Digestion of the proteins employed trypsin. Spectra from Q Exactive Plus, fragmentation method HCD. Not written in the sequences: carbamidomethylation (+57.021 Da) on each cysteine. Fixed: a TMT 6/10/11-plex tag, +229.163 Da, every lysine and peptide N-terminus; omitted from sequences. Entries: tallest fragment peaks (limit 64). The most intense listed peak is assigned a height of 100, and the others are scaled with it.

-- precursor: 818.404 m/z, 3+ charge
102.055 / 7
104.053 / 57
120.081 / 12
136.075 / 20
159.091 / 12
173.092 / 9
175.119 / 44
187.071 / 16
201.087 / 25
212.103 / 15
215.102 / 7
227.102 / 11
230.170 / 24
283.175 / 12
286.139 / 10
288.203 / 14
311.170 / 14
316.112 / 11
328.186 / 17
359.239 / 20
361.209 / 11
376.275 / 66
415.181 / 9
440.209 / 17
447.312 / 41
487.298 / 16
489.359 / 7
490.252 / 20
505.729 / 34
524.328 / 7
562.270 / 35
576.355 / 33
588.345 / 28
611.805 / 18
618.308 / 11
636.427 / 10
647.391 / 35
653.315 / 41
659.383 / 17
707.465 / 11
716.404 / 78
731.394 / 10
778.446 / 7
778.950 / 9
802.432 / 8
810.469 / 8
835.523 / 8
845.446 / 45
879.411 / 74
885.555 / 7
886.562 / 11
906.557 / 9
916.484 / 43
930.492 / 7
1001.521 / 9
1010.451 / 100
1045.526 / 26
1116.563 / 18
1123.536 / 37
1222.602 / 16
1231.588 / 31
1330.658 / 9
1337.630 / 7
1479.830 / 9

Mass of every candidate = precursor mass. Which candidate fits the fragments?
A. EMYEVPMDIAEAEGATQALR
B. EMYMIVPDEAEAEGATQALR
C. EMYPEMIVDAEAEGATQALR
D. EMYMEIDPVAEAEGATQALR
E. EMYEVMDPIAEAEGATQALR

EMYPEMIVDAEAEGATQALR (C).

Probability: 0.98
Peak labels: 1010.451 b6 | 716.404 y7 | 879.411 b5 | 104.053 Imm-M | 845.446 y8 | 175.119 y1 | 916.484 y9 | 653.315 b3 | 1123.536 b7 | 1231.588 y12 | 588.345 y5 | 1045.526 y10 | 201.087 internal-AE | 230.170 cleaved tag | 136.075 Imm-Y | 490.252 b2 | 359.239 y3 | 1116.563 y11 | 659.383 y6 | 328.186 internal-IVD | 1222.602 b8 | 187.071 internal-DA | 487.298 y4 | 288.203 y2 | 227.102 internal-PE | 316.112 internal-DAE | 286.139 internal-VDA | 1330.658 y13 | 173.092 internal-AT | 415.181 internal-VDAE | 1337.630 b9 | 215.102 internal-VD | 102.055 Imm-E